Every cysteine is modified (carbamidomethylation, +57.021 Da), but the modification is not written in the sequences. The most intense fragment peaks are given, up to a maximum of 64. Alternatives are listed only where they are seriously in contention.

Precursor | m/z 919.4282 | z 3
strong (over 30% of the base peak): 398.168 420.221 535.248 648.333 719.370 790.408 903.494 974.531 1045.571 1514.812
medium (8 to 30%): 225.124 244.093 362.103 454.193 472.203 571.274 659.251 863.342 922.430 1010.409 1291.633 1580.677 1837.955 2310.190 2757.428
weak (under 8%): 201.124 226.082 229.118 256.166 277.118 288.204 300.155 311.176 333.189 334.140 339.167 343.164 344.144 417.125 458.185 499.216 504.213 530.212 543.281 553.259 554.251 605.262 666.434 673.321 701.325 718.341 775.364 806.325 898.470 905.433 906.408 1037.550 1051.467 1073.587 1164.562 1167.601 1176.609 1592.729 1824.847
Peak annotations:
mz,ion
333.19,y3
420.22,y4
535.25,y5
648.33,y6
719.37,y7
790.41,y8
903.49,y9
974.53,y10
1045.57,y11
1176.61,y12
1291.63,y13
1592.73,y16
244.09,b2
472.20,b4
571.27,b5
718.34,b6
775.36,b7
922.43,b8
1051.47,b9
1164.56,b10
1580.68,b14
673.32,y14-NH3(2+)
226.08,b2-H2O
339.17,b3-H2O
454.19,b4-H2O
553.26,b5-H2O
554.25,b5-NH3
543.28,a5
201.12,internal-ID-CO
229.12,internal-ID
256.17,internal-AAI
277.12,internal-FE
300.16,internal-ALD
334.14,internal-GFE
343.16,internal-NID
344.14,internal-LDD
417.13,internal-DDAD
Likeliest peptide: ENIDVFGFELDDADMAAIAALDSGTR
Reliability: 0.99
Modified residues: none
Chemical formula: C118H182N30O44S
Explained intensity: 72%
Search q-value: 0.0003
Species: Streptomyces rimosus

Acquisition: Sample source (organism): Streptomyces rimosus subsp. rimosus. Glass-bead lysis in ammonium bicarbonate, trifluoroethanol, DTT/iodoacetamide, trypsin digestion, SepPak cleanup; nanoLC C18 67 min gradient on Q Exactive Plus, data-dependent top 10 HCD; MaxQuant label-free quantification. Sample conditions: material: cells. Digestion of the proteins employed trypsin. Fragments with a clear isotope pattern were recalculated as singly charged ions.